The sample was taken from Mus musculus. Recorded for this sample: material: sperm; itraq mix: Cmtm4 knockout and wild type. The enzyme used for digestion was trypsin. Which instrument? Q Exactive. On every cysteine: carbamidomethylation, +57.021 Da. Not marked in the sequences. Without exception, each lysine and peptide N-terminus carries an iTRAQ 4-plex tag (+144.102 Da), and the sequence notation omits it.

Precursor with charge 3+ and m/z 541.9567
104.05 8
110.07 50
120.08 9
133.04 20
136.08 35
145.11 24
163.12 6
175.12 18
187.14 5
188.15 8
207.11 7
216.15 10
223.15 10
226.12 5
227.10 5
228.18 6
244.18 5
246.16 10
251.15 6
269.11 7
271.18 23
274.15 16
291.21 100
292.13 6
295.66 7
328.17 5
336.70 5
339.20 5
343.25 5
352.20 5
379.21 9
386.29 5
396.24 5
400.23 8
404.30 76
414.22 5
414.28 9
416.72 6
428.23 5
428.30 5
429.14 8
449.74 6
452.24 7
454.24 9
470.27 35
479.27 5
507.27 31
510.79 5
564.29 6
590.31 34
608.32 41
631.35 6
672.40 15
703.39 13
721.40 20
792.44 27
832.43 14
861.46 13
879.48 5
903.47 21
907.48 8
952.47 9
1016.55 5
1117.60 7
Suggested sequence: AYQTLACMHIK, almost certain
PTMs: only the fixed ones
Chemical formula: C66[13C]6H118N18[15N]2O18S2
Matched intensity: 73%
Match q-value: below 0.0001
Taxon: Mus musculus
Observed mass: 1622.848 Da
Order taken from the database: none
Matched peaks: 291.21 [y1 +K], 404.30 [y2 +I], 271.18 [y3^2 +H], 672.40 [y4 +M], 336.70 [y4^2], 832.43 [y5 +C], 416.72 [y5^2], 903.47 [y6 +A], 452.24 [y6^2], 1016.55 [y7 +L], 1117.60 [y8 +T], 216.15 [b1 +A], 379.21 [b2 +Y], 507.27 [b3 +Q], 608.32 [b4 +T], 721.40 [b5 +L], 792.44 [b6 +A], 952.47 [b7 +C], 386.29 [y2-18], 590.31 [b4-18], 703.39 [b5-18], 188.15 [a1], 479.27 [a3], 223.15 [int. HI-28], 251.15 [int. HI], 269.11 [int. MH], 292.13 [int. YQ], 429.14 [int. CMH], 104.05 [imm M], 110.07 [imm H], 133.04 [imm C(cam)], 136.08 [imm Y], 145.11 [cleaved tag]